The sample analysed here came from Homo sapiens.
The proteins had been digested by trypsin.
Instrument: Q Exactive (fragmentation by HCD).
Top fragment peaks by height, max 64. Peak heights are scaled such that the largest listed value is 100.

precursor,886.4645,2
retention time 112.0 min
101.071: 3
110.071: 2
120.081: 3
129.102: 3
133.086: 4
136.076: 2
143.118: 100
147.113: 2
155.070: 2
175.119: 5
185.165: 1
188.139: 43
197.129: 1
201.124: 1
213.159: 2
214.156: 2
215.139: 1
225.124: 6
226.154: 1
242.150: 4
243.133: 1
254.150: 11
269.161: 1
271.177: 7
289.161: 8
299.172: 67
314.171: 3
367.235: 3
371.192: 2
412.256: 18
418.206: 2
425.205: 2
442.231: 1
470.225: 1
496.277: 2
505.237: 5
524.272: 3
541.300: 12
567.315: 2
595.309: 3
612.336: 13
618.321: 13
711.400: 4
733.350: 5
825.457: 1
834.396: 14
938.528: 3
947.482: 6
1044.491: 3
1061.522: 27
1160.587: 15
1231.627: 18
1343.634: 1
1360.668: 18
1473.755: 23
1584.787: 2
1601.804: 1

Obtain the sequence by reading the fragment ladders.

The precursor at m/z 886.4645 with charge 2+ has a neutral mass of 1770.914 Da.

y series, C-terminal end first, starting from the mass of water plus a proton (19.018):
y1 175.119: +156.101 = R
y2 289.161: +114.042 = N
y3 418.206: +129.045 = E
y4 505.237: +87.031 = S
y5 618.321: +113.084 = L/I
y6 733.350: +115.029 = D
y7 834.396: +101.046 = T
y8 947.482: +113.086 = L/I
y9 1061.522: +114.040 = N
y10 1160.587: +99.065 = V
y11 1231.627: +71.040 = A
y12 1360.668: +129.041 = E
y13 1473.755: +113.087 = L/I
y14 1601.804: +128.049 = Q
What remains between the final y ion and the whole peptide (MH+)? 170.12 = L/I with the terminal +57.02

b series | from N-terminus | start H+ (1.007):
b(n) 299.172: +298.165 = an unread stretch
b(n) 412.256: +113.084 = L/I
b(n) 541.300: +129.044 = E
b(n) 612.336: +71.036 = A
b(n) 711.400: +99.064 = V
b(n) 938.528: +227.128 = perhaps A + R, or L/I + N, or Q + V (order unknown)

The peptide (cam)-LQLEAVNITDLSENR is the match, with a theoretical mass of 1770.911 Da. Telling L from I takes more than these masses.

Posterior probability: 85%
Peak assignments:
- a1, 143.118
- b2, 299.172
- y9, 1061.522
- y13, 1473.755
- y11, 1231.627
- b3, 412.256
- y12, 1360.668
- y10, 1160.587
- y7, 834.396
- b5, 612.336
- y5, 618.321
- b4, 541.300
- y2, 289.161
- a2, 271.177
- internal-LE-H2O, 225.124
- y8, 947.482
- y4, 505.237
- y6, 733.350
- y1, 175.119
- b6, 711.400
- internal-QL, 242.150
- internal-LEA, 314.171
- y9-NH3, 1044.491
- b4-NH3, 524.272
- b8, 938.528
- b5-NH3, 595.309
- imm. Q, 101.071
- y14-NH3, 1584.787
- internal-QLE, 371.192
- internal-QL-CO, 214.156
- y3, 418.206
- internal-IT-H2O, 197.129
- y14, 1601.804
- internal-IT, 215.139
- internal-LS, 201.124
- y12-NH3, 1343.634
- internal-QLEA, 442.231
- internal-LE, 243.133